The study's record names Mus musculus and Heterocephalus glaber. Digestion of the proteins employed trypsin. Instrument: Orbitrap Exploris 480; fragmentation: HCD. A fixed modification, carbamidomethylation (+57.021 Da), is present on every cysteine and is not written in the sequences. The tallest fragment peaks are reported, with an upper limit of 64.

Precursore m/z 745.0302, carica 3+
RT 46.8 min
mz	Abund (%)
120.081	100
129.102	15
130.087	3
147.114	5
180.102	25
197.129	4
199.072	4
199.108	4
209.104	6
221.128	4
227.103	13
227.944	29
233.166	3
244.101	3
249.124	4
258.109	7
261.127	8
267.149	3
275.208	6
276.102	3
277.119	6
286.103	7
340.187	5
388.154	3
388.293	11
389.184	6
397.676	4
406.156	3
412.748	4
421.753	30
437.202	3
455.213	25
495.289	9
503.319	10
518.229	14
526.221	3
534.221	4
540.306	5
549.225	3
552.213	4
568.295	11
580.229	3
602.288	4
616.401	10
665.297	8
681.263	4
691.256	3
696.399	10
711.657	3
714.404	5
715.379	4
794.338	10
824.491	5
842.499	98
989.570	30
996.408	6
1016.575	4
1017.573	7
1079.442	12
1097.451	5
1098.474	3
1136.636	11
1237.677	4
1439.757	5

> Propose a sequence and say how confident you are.
IM(ox)QEFESDTFFPEIDLKK
How sure: almost certain, 99%
Runners-up: nothing close

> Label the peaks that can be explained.
120.081	Imm-F
129.102	y1-H2O
130.087	y1-NH3
147.114	y1
197.129	b2-CH4SO
199.108	internal-PE-CO
221.128	internal-TF-CO
227.103	internal-PE
249.124	internal-TF
258.109	internal-QE
261.127	b2
275.208	y2
276.102	internal-M(ox)Q
277.119	internal-EF
340.187	internal-PEI
388.293	y3
389.184	b3
412.748	y7-H2O(2+)
421.753	y7(2+)
455.213	internal-PEID
495.289	y8(2+)
503.319	y4
518.229	b4
534.221	internal-QEFE
552.213	internal-M(ox)QEF
568.295	internal-PEIDL
616.401	y5
665.297	b5
794.338	b6
824.491	y7-H2O
842.499	y7
989.570	y8
996.408	b8
1079.442	b9-H2O
1097.451	b9
1136.636	y9
1237.677	y10
1439.757	y12

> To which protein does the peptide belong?
Dihydrofolate reductase (Dhfr, A0AAX6SS99, Heterocephalus glaber), residues 178 to 195; number of other genes with the same peptide: 1.

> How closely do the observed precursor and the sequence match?
Error +1.2 ppm vs. calculated m/z 745.0293.

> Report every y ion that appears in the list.
y1, y2, y3, y4, y5, y7, y8, y9, y10 and y12.

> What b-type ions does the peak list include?
b2, b3, b4, b5, b6, b8 and b9.